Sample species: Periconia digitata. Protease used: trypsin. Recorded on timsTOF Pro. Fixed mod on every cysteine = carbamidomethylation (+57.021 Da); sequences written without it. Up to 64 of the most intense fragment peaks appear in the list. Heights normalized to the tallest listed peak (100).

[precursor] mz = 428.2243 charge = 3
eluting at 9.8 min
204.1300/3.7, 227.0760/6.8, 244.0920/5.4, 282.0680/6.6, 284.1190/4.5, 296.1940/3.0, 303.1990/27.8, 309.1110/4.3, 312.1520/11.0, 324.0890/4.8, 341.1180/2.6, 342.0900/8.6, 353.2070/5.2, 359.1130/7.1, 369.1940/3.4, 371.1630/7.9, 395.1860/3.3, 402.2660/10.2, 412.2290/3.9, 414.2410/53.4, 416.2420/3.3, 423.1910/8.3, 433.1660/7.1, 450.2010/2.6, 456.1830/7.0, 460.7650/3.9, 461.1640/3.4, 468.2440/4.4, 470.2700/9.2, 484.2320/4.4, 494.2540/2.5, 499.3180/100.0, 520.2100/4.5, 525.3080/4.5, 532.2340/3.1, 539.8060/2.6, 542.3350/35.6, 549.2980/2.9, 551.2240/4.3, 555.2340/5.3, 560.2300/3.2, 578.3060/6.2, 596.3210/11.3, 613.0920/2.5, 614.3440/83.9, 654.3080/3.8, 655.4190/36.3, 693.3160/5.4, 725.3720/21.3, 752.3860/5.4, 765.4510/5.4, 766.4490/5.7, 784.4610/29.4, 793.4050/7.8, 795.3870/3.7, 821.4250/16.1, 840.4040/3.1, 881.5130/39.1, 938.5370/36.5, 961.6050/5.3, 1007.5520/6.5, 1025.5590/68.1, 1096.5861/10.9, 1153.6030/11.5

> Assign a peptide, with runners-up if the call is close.
EGASGPELKPAAR, very strong, 99%

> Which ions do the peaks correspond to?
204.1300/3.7 unknown, 227.0760/6.8 unknown, 244.0920/5.4 unknown, 282.0680/6.6 unknown, 284.1190/4.5 GPE internal, 296.1940/3.0 unknown, 303.1990/27.8 unknown, 309.1110/4.3 unknown, 312.1520/11.0 unknown, 324.0890/4.8 unknown, 341.1180/2.6 unknown, 342.0900/8.6 unknown, 353.2070/5.2 unknown, 359.1130/7.1 unknown, 369.1940/3.4 unknown, 371.1630/7.9 unknown, 395.1860/3.3 unknown, 402.2660/10.2 unknown, 412.2290/3.9 unknown, 414.2410/53.4 y4, 416.2420/3.3 unknown, 423.1910/8.3 unknown, 433.1660/7.1 unknown, 450.2010/2.6 unknown, 456.1830/7.0 unknown, 460.7650/3.9 y9-H2O 2+, 461.1640/3.4 unknown, 468.2440/4.4 unknown, 470.2700/9.2 unknown, 484.2320/4.4 unknown, 494.2540/2.5 unknown, 499.3180/100.0 unknown, 520.2100/4.5 unknown, 525.3080/4.5 y5-NH3, 532.2340/3.1 unknown, 539.8060/2.6 y11-H2O 2+, 542.3350/35.6 y5, 549.2980/2.9 unknown, 551.2240/4.3 unknown, 555.2340/5.3 unknown, 560.2300/3.2 unknown, 578.3060/6.2 unknown, 596.3210/11.3 unknown, 613.0920/2.5 unknown, 614.3440/83.9 unknown, 654.3080/3.8 unknown, 655.4190/36.3 y6, 693.3160/5.4 unknown, 725.3720/21.3 unknown, 752.3860/5.4 unknown, 765.4510/5.4 unknown, 766.4490/5.7 y7-H2O, 784.4610/29.4 y7, 793.4050/7.8 unknown, 795.3870/3.7 unknown, 821.4250/16.1 unknown, 840.4040/3.1 unknown, 881.5130/39.1 y8, 938.5370/36.5 y9, 961.6050/5.3 unknown, 1007.5520/6.5 y10-H2O, 1025.5590/68.1 y10, 1096.5861/10.9 unknown, 1153.6030/11.5 unknown
Likely interfering peptide: DQDPVVGK [z=2] - b2 244.0920, y3 303.1990, y4 402.2660, y5 499.3180, b5 555.2340, y6 614.3440, b6 654.3080